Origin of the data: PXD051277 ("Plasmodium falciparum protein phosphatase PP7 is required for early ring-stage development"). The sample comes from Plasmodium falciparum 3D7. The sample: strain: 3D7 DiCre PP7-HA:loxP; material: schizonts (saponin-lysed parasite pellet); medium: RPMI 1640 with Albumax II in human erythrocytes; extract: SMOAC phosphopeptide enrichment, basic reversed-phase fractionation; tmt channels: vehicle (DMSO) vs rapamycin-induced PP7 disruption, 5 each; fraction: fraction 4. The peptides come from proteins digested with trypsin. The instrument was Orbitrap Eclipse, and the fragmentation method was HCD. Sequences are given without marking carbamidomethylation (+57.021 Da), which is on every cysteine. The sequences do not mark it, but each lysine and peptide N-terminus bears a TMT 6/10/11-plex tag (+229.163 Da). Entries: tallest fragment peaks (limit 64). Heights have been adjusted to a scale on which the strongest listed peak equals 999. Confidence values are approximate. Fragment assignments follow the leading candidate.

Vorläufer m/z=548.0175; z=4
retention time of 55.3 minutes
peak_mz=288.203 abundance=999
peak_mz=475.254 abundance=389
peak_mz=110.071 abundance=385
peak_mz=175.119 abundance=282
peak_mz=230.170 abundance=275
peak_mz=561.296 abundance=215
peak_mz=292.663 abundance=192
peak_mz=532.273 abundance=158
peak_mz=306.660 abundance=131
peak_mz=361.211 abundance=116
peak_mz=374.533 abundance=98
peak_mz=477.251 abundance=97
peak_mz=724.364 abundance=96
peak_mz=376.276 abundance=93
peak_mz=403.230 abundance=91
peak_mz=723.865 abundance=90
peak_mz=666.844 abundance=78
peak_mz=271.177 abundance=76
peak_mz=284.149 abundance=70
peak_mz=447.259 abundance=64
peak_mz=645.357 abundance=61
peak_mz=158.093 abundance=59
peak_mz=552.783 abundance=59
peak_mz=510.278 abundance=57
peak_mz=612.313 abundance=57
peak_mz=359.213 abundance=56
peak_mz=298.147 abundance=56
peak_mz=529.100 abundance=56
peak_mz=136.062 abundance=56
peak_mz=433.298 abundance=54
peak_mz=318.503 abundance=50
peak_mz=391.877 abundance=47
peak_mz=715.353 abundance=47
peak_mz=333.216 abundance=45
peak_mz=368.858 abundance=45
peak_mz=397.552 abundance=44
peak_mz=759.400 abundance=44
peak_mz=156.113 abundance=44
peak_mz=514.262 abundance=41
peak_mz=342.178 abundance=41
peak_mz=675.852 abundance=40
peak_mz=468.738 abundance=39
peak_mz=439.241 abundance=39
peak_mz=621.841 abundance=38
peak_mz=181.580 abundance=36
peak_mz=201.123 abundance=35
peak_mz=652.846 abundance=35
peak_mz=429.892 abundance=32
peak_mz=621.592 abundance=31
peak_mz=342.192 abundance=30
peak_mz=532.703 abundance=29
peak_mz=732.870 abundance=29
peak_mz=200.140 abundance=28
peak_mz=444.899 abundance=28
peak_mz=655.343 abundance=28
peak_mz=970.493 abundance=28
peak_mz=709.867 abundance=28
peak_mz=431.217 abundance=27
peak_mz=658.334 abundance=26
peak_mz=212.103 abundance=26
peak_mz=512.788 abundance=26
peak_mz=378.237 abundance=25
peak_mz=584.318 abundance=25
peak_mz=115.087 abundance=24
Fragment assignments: y1 +R at 175.119, y2 +I at 288.203, y3 +D at 403.230, y4 +E at 532.273, y5 +I at 645.357, y6 +N at 759.400, y8 +PN at 970.493, b1 +M at 361.211, b2 +N at 475.254, b3 +H at 612.313, b3++ at 306.660, b4++ +A at 342.178, b6++ +NR at 477.251, b6+++ at 318.503, y1-NH3 at 158.093, y2-NH3 at 271.177, y4-H2O at 514.262, b3-NH3++ at 298.147, b6-NH3++ at 468.738, b8-H3PO4++ at 561.296, b10-H3PO4++ at 666.844, b11-H3PO4++ at 723.865, a1 at 333.216, a2 at 447.259, a3 at 584.318, internal PN at 212.103, imm. H at 110.071, intact tag at 230.170, b11-H3PO4++ 13C at 724.364
Hits:
  MNHANRVS[Phospho]PNNIEDIR | 99%
Chemical formula: C84[13C]4H147N29[15N]O31PS
Calculated monoisotopic mass: 2188.0411 Da
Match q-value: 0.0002
From protein: Ubiquitin carboxyl-terminal hydrolase 1, putative (PF3D7_0104300, Q8I296)
Species: Plasmodium falciparum
Neutral mass: 2188.041 Da